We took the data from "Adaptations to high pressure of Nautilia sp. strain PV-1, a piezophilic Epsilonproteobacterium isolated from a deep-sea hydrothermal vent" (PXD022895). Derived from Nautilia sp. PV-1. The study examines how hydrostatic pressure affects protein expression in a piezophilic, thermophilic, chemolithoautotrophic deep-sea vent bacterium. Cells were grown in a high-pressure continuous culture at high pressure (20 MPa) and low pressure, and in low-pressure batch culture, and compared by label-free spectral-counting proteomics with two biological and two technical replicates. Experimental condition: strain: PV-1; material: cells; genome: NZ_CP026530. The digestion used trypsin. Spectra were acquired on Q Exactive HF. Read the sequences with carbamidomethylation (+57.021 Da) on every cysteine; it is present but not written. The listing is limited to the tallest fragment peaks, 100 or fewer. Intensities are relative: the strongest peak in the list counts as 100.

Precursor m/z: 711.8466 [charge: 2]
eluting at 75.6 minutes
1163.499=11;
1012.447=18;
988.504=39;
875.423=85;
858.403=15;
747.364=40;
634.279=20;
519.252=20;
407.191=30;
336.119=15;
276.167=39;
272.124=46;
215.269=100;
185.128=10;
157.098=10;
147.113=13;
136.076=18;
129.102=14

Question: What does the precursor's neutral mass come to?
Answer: From (m/z − 1.00728) × 2 we get 1421.679 Da.

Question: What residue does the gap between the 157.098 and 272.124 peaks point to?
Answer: Between the peaks lies a gap of 115.026, matching aspartate (D), for which the residue mass is 115.027.

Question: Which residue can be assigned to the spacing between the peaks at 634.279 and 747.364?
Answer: A difference of 113.085 is observed; it matches leucine or isoleucine (L/I), residue mass 113.084.

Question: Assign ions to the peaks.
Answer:
276.17 y(2) +TR
519.25 y(4) +QD
634.28 y(5) +D
747.36 y(6) +I
875.42 y(7) +Q
988.50 y(8) +I
157.10 b(2) +VG
272.12 b(3) +D
858.40 y(7)-17
129.10 a(2)
336.12 int(GDY)
136.08 immonium Y

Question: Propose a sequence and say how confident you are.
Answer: VGDYIQIDQDTR [99%]

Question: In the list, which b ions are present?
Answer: b2 and b3.

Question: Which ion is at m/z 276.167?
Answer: For m/z 276.167, the assignment is y(2): the last 2 residues (TR), charge 1+.

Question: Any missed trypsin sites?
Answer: Zero.

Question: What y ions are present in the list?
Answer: y2, y4, y5, y6, y7 and y8.